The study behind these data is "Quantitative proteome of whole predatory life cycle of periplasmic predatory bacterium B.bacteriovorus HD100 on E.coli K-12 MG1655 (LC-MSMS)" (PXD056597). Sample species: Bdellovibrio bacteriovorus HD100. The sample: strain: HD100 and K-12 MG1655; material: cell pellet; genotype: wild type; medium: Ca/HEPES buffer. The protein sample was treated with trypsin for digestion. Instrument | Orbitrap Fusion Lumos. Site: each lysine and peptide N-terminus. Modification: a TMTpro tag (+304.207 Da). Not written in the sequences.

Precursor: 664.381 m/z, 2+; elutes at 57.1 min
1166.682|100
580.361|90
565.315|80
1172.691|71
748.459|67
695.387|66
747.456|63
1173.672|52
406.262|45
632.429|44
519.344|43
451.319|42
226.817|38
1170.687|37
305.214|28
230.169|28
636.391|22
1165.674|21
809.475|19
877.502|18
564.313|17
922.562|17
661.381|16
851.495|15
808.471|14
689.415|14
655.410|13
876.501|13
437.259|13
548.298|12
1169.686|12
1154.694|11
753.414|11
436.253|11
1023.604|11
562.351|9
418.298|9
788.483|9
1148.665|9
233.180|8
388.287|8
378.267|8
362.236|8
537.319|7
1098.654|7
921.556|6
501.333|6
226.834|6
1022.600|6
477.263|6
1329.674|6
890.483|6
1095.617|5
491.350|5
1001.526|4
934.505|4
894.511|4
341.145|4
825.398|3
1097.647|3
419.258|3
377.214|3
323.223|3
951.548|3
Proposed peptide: GDVLVYTTR
Posterior probability: 90%
Calculated mass: 1326.7468 Da | Matched intensity: 6% | Backbone bonds with an ion: 5 of 8 | From protein: Uncharacterized protein (Bd0983, Q6MP80) | Protein positions: 121-129 | Measured neutral mass: 1326.747 Da | Order taken from the database: V3-L4, T7-R9
Fragment assignments: whole tag = 305.214, b1 = 362.236, y3 = 377.214, b2 = 477.263, b4 = 689.415, b5 = 788.483, y7 = 851.495, b6 = 951.548